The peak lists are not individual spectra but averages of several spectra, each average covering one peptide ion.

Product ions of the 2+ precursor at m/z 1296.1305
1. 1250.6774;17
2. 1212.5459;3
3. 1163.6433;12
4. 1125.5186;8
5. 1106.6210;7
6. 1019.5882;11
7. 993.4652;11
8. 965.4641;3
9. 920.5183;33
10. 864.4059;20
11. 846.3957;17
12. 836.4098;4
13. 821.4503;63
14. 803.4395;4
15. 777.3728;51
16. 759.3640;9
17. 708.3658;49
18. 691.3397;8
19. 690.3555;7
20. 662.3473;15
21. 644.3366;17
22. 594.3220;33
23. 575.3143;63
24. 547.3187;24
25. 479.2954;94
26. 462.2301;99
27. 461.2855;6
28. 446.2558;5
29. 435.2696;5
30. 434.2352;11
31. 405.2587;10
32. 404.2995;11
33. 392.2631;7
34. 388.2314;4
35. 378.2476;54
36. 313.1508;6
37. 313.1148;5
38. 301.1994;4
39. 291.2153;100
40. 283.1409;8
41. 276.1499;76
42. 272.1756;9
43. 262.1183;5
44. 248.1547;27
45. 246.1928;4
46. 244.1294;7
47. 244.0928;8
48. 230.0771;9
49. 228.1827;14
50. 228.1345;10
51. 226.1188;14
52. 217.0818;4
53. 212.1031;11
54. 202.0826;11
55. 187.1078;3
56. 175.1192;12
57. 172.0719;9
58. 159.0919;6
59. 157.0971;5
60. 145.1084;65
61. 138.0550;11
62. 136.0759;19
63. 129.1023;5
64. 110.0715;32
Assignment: (+144.10)-MWISDSFNSESGSVVLNDTSK(+144.10)
Est. probability: 99%
Competing matches: none
PTMs: an iTRAQ 4-plex tag on the N-terminus and an iTRAQ 4-plex tag on K21 | Monoisotopic mass: 2590.2465 Da | Matched intensity: 84% | Bond coverage: 19 of 20 | Order not shown by the fragments: F7-N8
Assigned peaks:
291.2153 → y1
462.2301 → b2
479.2954 → y3
276.1499 → b1
145.1084 → tag ion
575.3143 → b3
821.4503 → y6
378.2476 → y2
777.3728 → b5
708.3658 → y5
594.3220 → y4
920.5183 → y7
248.1547 → a1
547.3187 → a3
864.4059 → b6
846.3957 → b6-H2O
1250.6774 → y11
644.3366 → b4-H2O
662.3473 → b4
226.1188 → int. GSV-H2O
1163.6433 → y10
202.0826 → int. NS
993.4652 → b7-H2O
1019.5882 → y8
434.2352 → a2
228.1345 → int. LN
230.0771 → int. ND
759.3640 → b5-H2O
1125.5186 → b8
691.3397 → y5-NH3
1106.6210 → y9
690.3555 → y12²⁺
244.1294 → int. GSV
159.0919 → Imm-W
461.2855 → y3-H2O
262.1183 → int. FN
836.4098 → a6
803.4395 → y6-H2O
217.0818 → int. SE
187.1078 → int. SV
965.4641 → y17²⁺
1212.5459 → b9

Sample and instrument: The sample was sourced from Plasmodium falciparum. Ion dissociation was performed by HCD.